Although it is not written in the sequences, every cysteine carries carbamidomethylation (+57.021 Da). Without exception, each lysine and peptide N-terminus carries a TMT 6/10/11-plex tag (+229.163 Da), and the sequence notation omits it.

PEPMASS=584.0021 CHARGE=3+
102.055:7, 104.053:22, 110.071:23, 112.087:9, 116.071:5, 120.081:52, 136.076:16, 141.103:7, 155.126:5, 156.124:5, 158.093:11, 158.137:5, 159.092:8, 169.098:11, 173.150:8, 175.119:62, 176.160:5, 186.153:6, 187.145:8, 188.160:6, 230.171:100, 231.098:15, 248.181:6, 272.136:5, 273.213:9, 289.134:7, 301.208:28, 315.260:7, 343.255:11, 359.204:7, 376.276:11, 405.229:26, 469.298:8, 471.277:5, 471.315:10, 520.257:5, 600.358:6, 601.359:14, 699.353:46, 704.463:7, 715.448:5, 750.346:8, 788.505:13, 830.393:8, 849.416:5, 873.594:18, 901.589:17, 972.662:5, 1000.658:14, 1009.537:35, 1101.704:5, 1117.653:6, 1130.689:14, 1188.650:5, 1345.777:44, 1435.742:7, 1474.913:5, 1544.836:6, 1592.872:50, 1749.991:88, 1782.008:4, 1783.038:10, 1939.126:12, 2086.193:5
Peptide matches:
- SKNLVTEDVMR [0.99]
PTMs: only the fixed ones | Calculated mass: 1748.9860 Da | Precursor error: -0.9 ppm | Matched intensity: 46% | Source protein: Glucose-6-phosphate isomerase (GPI, P06744) | Residues: 56-66 | Organism: Homo sapiens | Neutral mass: 1748.984 Da | Specificity: one end was not made by the enzyme
Peak annotations:
| m/z | ion |
|---|---|
| 102.055 | E immonium |
| 104.053 | M immonium |
| 112.087 | R-NH3 immonium |
| 158.093 | y1-NH3 |
| 175.119 | y1 |
| 230.171 | tag ion |
| 289.134 | y2-NH3 |
| 405.229 | y3 |
| 520.257 | y4 |
| 750.346 | y6 |
| 788.505 | b3 |
| 849.416 | y7 |
| 873.594 | a4 |
| 901.589 | b4 |
| 972.662 | a5 |
| 1000.658 | b5 |
| 1101.704 | b6 |
| 1345.777 | b8 |
| 1749.991 | precursor |

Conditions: This one is from Homo sapiens. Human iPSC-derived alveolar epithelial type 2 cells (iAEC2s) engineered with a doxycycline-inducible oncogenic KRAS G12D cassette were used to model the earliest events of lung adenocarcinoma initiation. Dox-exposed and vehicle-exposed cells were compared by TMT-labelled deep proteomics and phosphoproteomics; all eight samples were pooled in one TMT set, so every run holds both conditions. Cleavage enzyme: trypsin. MS used: Q Exactive HF-X. The software merged each recognised isotope cluster into one peak at charge 1.